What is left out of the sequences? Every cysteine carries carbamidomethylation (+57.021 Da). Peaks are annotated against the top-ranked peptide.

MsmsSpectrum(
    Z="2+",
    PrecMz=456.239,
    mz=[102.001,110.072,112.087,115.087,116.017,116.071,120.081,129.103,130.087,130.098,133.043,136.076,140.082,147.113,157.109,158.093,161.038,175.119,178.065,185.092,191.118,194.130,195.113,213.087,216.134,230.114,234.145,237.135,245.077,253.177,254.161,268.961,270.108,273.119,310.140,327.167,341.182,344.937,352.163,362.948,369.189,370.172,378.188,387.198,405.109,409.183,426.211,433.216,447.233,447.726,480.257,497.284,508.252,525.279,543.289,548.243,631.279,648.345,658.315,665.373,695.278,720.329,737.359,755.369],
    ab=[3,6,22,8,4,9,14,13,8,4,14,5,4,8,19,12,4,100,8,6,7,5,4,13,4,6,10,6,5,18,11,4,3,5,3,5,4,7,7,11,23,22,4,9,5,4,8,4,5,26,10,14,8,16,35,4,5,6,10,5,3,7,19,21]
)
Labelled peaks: 175.119 is y1 +R | 387.198 is y3 +PD | 543.289 is y5 +GV | 658.315 is y6 +D | 755.369 is y7 +P | 378.188 is y7 2+ | 254.161 is b2 +RP | 369.189 is b3 +D | 426.211 is b4 +G | 525.279 is b5 +V | 737.359 is b7 +PD | 157.109 is y1-H2O | 158.093 is y1-NH3 | 273.119 is y2-NH3 | 370.172 is y3-NH3 | 237.135 is b2-NH3 | 352.163 is b3-NH3 | 409.183 is b4-NH3 | 508.252 is b5-NH3 | 720.329 is b7-NH3 | 497.284 is a5 | 447.233 is p-H2O 2+ | 447.726 is p-NH3 2+ | 185.092 is int(PD-CO) | 213.087 is int(PD) | 270.108 is int(PDG) | 112.087 is immonium R-NH3
Interpretation: RPDGVPDR
Chance of being right: 99%
PTMs: none
Monoisotopic mass: 910.4621 Da
Bond coverage: 6 of 7
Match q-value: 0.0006
Order not shown by the fragments: P6-D7

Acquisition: The origin of the sample is Rattus norvegicus. Experimental condition: method: nanoLC-MS/MS, data-dependent acquisition, label-free. Enzyme: trypsin.